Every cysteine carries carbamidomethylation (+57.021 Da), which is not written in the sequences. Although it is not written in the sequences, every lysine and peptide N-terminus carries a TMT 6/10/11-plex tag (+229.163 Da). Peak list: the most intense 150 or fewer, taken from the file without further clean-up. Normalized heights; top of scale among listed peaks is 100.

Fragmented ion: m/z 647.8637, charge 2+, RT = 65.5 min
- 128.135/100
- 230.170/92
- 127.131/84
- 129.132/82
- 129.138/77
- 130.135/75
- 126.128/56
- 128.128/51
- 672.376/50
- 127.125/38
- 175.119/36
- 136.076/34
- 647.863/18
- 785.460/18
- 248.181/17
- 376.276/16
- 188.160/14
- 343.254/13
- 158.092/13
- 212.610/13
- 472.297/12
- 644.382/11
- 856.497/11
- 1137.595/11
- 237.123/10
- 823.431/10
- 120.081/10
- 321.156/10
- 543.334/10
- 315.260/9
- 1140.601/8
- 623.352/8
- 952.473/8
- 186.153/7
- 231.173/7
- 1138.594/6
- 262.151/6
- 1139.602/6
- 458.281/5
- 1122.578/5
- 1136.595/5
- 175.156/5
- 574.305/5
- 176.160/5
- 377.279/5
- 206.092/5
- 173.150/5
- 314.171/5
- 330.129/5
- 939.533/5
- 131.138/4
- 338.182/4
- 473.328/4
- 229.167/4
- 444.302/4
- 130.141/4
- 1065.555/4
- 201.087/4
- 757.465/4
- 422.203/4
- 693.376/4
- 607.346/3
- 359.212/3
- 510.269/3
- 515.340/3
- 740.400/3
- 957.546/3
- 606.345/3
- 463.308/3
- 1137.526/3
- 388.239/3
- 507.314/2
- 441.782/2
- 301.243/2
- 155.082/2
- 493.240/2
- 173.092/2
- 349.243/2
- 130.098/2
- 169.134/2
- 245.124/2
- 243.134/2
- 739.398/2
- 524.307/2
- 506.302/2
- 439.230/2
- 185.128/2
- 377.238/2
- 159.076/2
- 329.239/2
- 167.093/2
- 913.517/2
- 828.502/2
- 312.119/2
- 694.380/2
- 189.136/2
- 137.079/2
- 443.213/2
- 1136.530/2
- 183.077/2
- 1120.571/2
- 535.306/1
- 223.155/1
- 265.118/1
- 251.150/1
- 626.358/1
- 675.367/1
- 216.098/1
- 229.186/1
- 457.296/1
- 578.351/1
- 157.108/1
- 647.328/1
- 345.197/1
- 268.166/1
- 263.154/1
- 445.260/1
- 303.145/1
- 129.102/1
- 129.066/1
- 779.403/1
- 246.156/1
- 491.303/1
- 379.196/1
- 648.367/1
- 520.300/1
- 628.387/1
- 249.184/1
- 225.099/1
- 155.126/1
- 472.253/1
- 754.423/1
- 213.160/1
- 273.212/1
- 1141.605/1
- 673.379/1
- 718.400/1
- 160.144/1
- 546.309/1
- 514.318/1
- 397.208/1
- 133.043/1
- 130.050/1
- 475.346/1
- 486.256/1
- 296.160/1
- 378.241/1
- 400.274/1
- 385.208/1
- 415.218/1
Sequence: LEAEIATYR - very high
Molecular formula: C55[13C]4H96N13[15N]O18; Precursor mass error: -0.2 ppm; Intensity explained: 78%; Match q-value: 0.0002
Peak assignments:
- reporter ion, 126.128
- reporter ion, 127.125
- reporter ion, 127.131
- reporter ion, 128.128
- reporter ion, 128.135
- reporter ion, 129.132
- reporter ion, 129.138
- reporter ion, 130.135
- reporter ion, 130.141
- reporter ion, 131.138
- immonium Y, 136.076
- immonium Y isotope, 137.079
- internal AT-H2O, 155.082
- y_1-H2O, 157.108
- y_1-NH3, 158.092
- internal AT, 173.092
- y_1, 175.119
- internal EA-H2O, 183.077
- internal IA, 185.128
- internal EA, 201.087
- cleaved tag, 230.170
- cleaved tag isotope, 231.173
- internal TY-CO, 237.123
- internal EI, 243.134
- internal TY, 265.118
- internal AEI-H2O, 296.160
- internal EAE-H2O, 312.119
- internal AEI, 314.171
- a_1, 315.260
- y_2-NH3, 321.156
- internal EAE, 330.129
- y_2, 338.182
- b_1, 343.254
- internal AEIA, 385.208
- internal EIAT, 415.218
- y_3-NH3, 422.203
- y_3, 439.230
- internal EAEI, 443.213
- a_2, 444.302
- b_2, 472.297
- y_4-NH3, 493.240
- y_4, 510.269
- a_3, 515.340
- b_3, 543.334
- y_5, 623.352
- a_4, 644.382
- precursor 2+, 647.863
- precursor 2+ isotope, 648.367
- b_4, 672.376
- b_4 isotope, 673.379
- a_5, 757.465
- b_5, 785.460
- y_7, 823.431
- a_6, 828.502
- b_6, 856.497
- b_7-H2O, 939.533
- y_8, 952.473
- b_7, 957.546

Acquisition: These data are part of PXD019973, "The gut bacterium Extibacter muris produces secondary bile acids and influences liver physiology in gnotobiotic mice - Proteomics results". The specimen is from Mus musculus. Experimental condition: material: liver. Protein digestion was performed with trypsin. The instrument used was Q Exactive HF.